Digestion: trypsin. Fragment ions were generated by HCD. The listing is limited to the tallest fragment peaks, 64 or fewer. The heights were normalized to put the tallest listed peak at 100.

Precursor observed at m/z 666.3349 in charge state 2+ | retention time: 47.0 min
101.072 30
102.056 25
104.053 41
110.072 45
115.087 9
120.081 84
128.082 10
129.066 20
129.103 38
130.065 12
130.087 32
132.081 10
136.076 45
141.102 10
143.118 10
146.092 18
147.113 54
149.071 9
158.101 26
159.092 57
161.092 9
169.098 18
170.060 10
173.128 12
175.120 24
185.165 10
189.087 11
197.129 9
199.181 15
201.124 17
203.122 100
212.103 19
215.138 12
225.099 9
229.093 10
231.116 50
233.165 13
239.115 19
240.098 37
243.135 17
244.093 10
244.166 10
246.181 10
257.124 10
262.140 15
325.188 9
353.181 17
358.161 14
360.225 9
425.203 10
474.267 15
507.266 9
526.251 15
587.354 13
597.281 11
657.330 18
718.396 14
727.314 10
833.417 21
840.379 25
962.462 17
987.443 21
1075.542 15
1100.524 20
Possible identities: {"QQLEDMLNNVK": 0.99}
Elemental formula: C55H94N16O20S
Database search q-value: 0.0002
Order taken from the database: none
Identified fragments: 147.113 is y(1), 104.053 is immonium M, 129.103 is y(1)-H2O, 240.098 is b(2)-NH3, 130.087 is y(1)-NH3, 101.072 is a(1), 102.056 is immonium E, 833.417 is y(7), 239.115 is b(2)-H2O, 657.330 is precursor-H2O²⁺, 962.462 is y(8), 353.181 is b(3)-NH3, 1075.542 is y(9), 474.267 is y(4), 358.161 is LED internal, 718.396 is y(6), 587.354 is y(5), 246.181 is y(2), 727.314 is b(6)-H2O, 257.124 is b(2), 360.225 is y(3)